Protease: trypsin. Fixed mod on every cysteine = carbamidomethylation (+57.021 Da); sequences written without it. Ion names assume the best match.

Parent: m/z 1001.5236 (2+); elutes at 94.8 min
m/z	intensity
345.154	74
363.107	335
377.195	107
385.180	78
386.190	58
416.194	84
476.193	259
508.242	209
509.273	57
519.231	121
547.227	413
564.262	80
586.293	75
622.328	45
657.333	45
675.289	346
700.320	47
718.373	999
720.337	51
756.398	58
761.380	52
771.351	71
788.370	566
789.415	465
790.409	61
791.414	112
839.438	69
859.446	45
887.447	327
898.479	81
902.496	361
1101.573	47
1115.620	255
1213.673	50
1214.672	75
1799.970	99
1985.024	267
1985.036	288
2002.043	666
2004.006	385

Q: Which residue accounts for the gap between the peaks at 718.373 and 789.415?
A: The residue matching the gap of 71.042 is alanine (A), residue mass 71.037.

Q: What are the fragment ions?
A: b3 at 363.107 | y3 at 377.195 | int(ACLA) at 416.194 | b4 at 476.193 | y4 at 508.242 | b5 at 547.227 | b6 at 675.289 | y6 at 718.373 | b7-17 at 771.351 | b7 at 788.370 | y7 at 789.415 | a8 at 859.446 | b8 at 887.447 | y8 at 902.496 | y10 at 1115.620 | y11 at 1214.672 | y16 at 1799.970 | parent at 2002.043

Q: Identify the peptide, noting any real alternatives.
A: MACLAQLVNVIAPIMTEK
Conf.: 0.99

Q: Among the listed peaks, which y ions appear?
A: y3, y4, y6, y7, y8, y10, y11 and y16.

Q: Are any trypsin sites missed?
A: Missed cleavages: none.

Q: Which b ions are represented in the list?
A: b3, b4, b5, b6, b7 and b8.